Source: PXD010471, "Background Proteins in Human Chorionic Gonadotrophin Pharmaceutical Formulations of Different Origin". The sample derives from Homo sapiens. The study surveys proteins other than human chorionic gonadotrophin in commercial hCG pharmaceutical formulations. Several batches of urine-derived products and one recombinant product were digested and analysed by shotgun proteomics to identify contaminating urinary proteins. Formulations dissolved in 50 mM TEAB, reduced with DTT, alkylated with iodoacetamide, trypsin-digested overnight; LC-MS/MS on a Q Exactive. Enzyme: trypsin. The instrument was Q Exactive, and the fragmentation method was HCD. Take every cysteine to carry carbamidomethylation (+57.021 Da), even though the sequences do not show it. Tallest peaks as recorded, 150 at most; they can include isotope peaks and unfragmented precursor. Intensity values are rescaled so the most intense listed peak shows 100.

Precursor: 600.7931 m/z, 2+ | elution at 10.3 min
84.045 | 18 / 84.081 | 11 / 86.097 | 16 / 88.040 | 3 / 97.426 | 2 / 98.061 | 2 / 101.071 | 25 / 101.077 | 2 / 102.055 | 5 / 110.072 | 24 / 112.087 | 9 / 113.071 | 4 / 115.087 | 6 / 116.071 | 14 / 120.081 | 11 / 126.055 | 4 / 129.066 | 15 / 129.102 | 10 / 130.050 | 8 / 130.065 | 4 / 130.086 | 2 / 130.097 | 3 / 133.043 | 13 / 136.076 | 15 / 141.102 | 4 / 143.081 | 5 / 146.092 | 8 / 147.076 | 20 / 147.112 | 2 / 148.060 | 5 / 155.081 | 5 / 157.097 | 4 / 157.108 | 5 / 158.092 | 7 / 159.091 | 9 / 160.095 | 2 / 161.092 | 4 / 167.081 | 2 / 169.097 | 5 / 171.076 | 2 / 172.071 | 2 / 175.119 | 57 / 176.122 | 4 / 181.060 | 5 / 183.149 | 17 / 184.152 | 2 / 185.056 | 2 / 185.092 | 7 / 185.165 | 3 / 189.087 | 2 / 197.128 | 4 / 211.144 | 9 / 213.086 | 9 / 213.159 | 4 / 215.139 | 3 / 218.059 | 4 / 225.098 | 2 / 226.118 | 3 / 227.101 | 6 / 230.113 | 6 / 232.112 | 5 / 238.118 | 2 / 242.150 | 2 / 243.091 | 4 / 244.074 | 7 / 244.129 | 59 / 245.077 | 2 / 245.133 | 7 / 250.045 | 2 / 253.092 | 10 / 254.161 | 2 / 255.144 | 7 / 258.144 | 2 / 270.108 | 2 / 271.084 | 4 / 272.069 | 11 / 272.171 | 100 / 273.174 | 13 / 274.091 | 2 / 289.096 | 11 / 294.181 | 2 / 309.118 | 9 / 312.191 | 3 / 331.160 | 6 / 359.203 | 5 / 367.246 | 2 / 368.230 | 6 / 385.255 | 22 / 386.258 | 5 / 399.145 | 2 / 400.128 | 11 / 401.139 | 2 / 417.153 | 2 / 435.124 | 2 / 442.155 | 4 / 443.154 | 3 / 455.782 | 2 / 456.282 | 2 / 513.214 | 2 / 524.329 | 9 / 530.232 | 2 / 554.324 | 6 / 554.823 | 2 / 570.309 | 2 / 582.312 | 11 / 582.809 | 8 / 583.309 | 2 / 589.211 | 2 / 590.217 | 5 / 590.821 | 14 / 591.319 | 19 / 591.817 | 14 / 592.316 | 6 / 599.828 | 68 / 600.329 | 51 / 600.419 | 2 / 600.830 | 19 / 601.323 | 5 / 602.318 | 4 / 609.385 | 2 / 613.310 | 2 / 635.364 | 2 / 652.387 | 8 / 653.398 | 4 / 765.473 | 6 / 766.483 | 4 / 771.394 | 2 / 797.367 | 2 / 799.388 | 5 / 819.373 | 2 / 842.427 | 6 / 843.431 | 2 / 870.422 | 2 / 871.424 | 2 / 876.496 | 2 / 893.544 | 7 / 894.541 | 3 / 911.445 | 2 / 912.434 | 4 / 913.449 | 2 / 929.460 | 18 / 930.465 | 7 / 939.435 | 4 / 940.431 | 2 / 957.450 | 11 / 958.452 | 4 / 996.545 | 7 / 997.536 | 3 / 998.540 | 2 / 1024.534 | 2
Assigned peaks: y1 147.076, y2 244.129, y3 331.160, b2 254.161, b6 613.310, b7 799.388, b8 870.422, b9 957.450, y1-H2O 129.066, y1-NH3 130.050, y2-H2O 226.118, y2-NH3 227.101, b9-H2O 939.435, a7 771.394, a8 842.427, a9 929.460, immonium Q-NH3 84.045, immonium Q 101.071, immonium R-NH3 112.087, immonium W 159.091, immonium W+i 160.095, y2+i 245.133, a8+i 843.431, b8+i 871.424, a9+i 930.465, b9-H2O+i 940.431, b9+i 958.452
Ranking:
  RPSSQGWASPQ: 0.85
Mods: none
Elemental formula: C51H77N17O17
Calculated mass: 1199.5683 Da
Mass error: +2.8 ppm
Cleavages seen: 6 of 10
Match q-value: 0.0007
Protein match: ADAMTS-like protein 4 (ADAMTSL4, Q6UY14)
Organism: Homo sapiens
Measured neutral mass: 1199.572 Da
Residues whose order the peaks leave open: R1-P2, S3-G6